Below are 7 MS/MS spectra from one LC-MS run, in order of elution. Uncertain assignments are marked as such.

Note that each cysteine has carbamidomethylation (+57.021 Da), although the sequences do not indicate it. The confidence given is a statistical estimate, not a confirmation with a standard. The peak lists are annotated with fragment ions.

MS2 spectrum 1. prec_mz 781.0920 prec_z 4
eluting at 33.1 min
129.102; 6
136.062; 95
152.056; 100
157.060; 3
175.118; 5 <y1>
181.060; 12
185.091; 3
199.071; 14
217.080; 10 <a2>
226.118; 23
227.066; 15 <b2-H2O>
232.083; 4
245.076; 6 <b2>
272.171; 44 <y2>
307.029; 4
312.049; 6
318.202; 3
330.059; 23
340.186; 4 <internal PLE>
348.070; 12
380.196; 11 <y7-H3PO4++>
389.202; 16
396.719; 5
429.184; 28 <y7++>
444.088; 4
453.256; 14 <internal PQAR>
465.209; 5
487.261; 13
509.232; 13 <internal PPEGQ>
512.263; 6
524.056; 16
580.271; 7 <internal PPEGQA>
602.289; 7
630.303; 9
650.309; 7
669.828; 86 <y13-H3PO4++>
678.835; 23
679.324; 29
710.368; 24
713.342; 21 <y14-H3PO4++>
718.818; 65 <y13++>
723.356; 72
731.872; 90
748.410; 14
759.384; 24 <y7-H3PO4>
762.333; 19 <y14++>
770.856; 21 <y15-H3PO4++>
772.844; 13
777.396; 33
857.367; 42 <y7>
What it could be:
  EDPQARPLEGSSSEDSPPEGQAPPSHS[+79.9663]PR | 75%
  EDPQARPLEGSSSEDSPPEGQAPPS[+79.9663]HSPR | 15%
The fragments leave the site open.
Protein: General transcription factor 3C polypeptide 1 (GTF3C1, Q12789) | Organism: Homo sapiens | Neutral mass: 3120.339 Da

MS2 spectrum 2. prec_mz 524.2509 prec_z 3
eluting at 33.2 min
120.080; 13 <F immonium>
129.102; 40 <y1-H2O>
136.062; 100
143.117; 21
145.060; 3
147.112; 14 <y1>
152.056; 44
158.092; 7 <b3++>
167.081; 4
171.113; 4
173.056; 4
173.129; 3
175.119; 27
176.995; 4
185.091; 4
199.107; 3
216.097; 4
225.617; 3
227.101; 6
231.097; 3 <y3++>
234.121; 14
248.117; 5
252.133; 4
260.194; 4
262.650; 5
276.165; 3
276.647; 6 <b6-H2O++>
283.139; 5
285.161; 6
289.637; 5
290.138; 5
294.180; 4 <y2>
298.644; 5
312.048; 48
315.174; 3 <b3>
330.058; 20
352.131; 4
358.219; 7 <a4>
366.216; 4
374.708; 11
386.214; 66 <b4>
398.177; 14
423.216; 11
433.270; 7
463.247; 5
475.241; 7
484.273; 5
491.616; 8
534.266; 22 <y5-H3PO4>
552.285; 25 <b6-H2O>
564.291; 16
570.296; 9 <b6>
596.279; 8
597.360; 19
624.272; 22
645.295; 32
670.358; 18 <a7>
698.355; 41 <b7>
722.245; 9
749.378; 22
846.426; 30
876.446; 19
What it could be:
  RSAAPSQLQGNS[+79.9663]FK | 99%
Precursor mass error: +0.5 ppm | Bond coverage: 7 of 13 | Protein: DNA repair and recombination protein RAD54B (RAD54B, Q9Y620) | Organism: Homo sapiens | Neutral mass: 1569.731 Da

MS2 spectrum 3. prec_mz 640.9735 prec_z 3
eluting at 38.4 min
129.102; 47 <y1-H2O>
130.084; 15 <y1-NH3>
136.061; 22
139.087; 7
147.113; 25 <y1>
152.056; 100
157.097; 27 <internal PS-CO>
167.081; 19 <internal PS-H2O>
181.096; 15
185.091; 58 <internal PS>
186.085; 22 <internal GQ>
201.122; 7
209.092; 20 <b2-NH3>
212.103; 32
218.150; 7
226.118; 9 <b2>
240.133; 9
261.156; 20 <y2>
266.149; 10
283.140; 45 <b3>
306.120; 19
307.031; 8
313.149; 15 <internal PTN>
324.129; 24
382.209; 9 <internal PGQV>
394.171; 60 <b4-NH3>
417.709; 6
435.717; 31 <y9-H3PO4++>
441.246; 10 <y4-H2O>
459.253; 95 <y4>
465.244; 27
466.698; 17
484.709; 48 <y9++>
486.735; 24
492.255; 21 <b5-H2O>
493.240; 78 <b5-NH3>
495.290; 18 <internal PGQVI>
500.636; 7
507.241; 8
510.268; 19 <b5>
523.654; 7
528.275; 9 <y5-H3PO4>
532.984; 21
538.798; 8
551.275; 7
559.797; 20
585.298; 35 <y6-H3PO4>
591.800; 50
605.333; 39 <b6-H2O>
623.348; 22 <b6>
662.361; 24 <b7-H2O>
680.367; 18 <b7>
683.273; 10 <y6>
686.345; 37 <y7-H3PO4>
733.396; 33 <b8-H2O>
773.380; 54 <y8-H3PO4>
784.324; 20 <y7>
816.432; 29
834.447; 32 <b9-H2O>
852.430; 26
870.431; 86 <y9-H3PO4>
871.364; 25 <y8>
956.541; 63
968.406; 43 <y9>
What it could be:
  QPGQVIGATTPSTGS[+79.9663]PTNK | 98%
Precursor mass error: -0.2 ppm | Bond coverage: 12 of 18 | Protein: YEATS domain-containing protein 2 (YEATS2, Q9ULM3) | Organism: Homo sapiens | Neutral mass: 1919.899 Da

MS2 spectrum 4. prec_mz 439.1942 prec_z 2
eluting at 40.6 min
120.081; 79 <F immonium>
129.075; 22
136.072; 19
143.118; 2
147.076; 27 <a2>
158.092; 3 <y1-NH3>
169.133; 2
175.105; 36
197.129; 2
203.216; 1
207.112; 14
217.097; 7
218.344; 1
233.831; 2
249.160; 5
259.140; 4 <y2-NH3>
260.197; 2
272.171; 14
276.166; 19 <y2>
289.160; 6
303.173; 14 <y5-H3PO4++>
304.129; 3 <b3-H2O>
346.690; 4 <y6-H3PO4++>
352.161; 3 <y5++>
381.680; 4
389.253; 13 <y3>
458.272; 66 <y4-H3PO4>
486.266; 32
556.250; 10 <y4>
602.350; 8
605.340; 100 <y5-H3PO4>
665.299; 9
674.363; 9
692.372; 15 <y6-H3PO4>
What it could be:
  SSFS[+79.9663]ITR | 99%
Precursor mass error: -0.5 ppm | Bond coverage: 4 of 6 | Protein: Thyroid hormone receptor-associated protein 3 (THRAP3, Q9Y2W1) | Organism: Homo sapiens | Neutral mass: 876.374 Da

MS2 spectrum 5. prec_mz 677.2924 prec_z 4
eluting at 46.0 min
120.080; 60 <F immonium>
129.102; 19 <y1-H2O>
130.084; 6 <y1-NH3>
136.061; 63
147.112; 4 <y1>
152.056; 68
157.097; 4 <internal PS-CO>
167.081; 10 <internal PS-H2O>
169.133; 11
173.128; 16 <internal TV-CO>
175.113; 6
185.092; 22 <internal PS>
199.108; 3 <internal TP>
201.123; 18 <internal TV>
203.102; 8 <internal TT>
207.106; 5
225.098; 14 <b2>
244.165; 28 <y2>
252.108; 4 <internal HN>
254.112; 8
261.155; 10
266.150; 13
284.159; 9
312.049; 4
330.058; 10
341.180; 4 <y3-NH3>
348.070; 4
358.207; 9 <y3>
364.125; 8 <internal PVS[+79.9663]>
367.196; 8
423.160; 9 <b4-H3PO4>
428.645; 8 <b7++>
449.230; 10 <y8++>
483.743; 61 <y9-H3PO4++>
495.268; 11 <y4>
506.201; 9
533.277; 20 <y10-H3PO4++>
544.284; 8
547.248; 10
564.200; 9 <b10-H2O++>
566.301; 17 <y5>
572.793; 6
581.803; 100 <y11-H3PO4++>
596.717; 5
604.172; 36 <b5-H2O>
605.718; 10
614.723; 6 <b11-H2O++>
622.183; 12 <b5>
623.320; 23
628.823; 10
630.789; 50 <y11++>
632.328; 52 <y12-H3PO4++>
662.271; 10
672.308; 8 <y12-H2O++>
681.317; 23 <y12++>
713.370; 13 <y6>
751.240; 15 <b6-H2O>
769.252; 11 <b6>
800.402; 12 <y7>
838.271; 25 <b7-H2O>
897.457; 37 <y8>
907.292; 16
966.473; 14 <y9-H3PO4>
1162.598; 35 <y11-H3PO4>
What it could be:
  HSS[+79.9663]ETFSSTTTVTPVS[+79.9663]PSFAHNPK | 90%
  HS[+79.9663]SETFSSTTTVTPVS[+79.9663]PSFAHNPK | 5%
The fragments leave the site open.
Precursor mass error: -0.2 ppm | Bond coverage: 14 of 23 | Protein: Insulin receptor substrate 2 (IRS2, Q9Y4H2) | Organism: Homo sapiens | Neutral mass: 2705.140 Da

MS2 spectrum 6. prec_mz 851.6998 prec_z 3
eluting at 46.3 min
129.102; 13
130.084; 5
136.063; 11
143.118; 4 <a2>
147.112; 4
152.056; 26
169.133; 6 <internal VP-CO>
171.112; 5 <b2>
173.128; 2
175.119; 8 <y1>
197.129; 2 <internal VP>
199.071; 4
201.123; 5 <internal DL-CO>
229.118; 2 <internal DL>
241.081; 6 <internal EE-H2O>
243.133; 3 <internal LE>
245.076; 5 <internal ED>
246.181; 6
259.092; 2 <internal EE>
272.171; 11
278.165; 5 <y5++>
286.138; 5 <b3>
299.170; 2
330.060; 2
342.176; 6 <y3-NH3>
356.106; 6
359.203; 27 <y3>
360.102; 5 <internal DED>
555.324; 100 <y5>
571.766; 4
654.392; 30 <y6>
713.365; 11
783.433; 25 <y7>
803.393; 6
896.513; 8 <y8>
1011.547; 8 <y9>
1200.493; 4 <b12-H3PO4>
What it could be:
  VADAKGDSES[+79.9663]EEDEDLEVPVPSR | 45%
  VADAKGDS[+79.9663]ESEEDEDLEVPVPSR | 45%
The fragments leave the site open.
Protein: cAMP-dependent protein kinase type II-alpha regulatory subunit (PRKAR2A, P13861) | Organism: Homo sapiens | Neutral mass: 2552.078 Da

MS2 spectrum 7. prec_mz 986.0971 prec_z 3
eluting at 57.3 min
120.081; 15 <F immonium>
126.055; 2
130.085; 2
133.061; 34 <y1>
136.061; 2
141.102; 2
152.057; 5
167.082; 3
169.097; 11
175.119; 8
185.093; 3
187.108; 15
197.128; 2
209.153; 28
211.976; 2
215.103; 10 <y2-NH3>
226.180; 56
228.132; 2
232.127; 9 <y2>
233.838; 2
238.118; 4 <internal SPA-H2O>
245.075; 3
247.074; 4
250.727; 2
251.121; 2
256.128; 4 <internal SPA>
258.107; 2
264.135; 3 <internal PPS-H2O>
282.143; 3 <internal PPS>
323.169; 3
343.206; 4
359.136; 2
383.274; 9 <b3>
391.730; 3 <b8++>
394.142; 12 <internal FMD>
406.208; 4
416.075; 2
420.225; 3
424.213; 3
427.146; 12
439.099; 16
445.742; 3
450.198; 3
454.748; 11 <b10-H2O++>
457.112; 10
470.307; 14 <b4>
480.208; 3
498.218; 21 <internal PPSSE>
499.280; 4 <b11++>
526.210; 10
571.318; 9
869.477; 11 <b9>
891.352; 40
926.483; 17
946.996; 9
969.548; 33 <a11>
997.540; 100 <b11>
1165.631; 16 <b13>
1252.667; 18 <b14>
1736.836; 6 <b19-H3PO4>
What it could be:
  RLLSPAGSSGAPASPACSS[+79.9663]PPSSEFMDVN | 60%
  RLLSPAGSSGAPASPACS[+79.9663]SPPSSEFMDVN | 15%
  RLLSPAGSSGAPASPACSSPPSS[+79.9663]EFMDVN | 10%
  RLLSPAGSSGAPASPACSSPPS[+79.9663]SEFMDVN | 5%
The fragments leave the site open.
Protein: Ubiquitin carboxyl-terminal hydrolase 11 (USP11, P51784) | Organism: Homo sapiens | Neutral mass: 2955.269 Da

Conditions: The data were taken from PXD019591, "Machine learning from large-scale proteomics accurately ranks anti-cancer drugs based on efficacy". Material from Homo sapiens was analysed. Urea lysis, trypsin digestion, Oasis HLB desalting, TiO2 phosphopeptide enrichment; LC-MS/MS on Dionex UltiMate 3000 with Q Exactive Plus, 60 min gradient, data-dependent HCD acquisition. The protease used was trypsin. Measurements were performed with Q Exactive Plus as the instrument.